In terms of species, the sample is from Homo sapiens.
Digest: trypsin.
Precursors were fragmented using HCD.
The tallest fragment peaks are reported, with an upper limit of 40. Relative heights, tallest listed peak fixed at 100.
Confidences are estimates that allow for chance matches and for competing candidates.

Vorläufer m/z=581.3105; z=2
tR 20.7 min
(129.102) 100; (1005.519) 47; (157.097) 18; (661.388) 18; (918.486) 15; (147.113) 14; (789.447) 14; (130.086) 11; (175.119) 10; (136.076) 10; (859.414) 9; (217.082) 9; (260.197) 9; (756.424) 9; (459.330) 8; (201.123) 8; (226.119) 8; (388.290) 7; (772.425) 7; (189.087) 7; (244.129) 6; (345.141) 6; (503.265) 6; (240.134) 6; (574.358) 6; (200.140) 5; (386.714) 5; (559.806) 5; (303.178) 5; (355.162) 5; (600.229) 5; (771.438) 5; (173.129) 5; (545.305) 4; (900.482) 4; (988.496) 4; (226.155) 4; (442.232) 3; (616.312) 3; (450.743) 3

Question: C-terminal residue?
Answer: K (lysine).

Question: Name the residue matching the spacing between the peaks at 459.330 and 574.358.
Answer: gap=115.028; residue=aspartate (D); residue mass=115.027

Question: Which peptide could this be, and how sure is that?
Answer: [Carbamyl]-ISEQSDAKLK
Confidence in the match: confident, 99%

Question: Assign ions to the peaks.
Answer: 147.113 = y1, 260.197 = y2, 388.290 = y3, 459.330 = y4, 574.358 = y5, 661.388 = y6, 789.447 = y7, 918.486 = y8, 1005.519 = y9, 503.265 = y9++, 157.097 = b1, 244.129 = b2, 130.086 = y1-NH3, 771.438 = y7-H2O, 772.425 = y7-NH3, 386.714 = y7-NH3++, 900.482 = y8-H2O, 450.743 = y8-H2O++, 988.496 = y9-NH3, 226.119 = b2-H2O, 355.162 = b3-H2O, 129.102 = a1, 189.087 = int(SE-CO), 200.140 = int(AK), 217.082 = int(SE), 345.141 = int(SEQ)

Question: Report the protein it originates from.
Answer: ATP synthase F(1) complex subunit alpha, mitochondrial (ATP5F1A, P25705), residues 532 to 541.